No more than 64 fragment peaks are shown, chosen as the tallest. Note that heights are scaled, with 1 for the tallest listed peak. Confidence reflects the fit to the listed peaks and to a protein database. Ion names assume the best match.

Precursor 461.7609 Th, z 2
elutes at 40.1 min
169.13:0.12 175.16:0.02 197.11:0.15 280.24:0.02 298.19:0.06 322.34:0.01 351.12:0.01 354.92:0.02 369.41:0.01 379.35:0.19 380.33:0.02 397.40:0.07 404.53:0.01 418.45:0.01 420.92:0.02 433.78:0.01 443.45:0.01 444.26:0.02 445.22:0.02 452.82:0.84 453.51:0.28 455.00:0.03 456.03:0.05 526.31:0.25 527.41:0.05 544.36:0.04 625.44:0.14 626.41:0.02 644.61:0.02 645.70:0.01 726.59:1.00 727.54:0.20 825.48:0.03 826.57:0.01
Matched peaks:
175.16  y1 +R
379.35  y3 +GF
526.31  y4 +F
625.44  y5 +V
726.59  y6 +T
825.48  y7 +V
197.11  b2 +PV
298.19  b3 +T
397.40  b4 +V
544.36  b5 +F
169.13  a2
452.82  parent-18(2+)
453.51  parent-17(2+)
380.33  y3+i
527.41  y4+i
626.41  y5+i
727.54  y6+i
826.57  y7+i
Potential peptides:
1. PVTVFGFR [very high]
Mods: none; Elemental formula: C45H67N11O10; Calculated monoisotopic mass: 921.5072 Da; Precursor error: +0.0 ppm; Explained intensity: 92%; Bond coverage: 6 of 7; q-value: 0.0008; Measured neutral mass: 921.507 Da; Residues whose order the peaks leave open: G6-F7

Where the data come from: The sample: organism: Glycine max. Proteolysis was carried out with trypsin. The measurements were made on LTQ Orbitrap. Fragment m/z values are accurate only to about 0.5.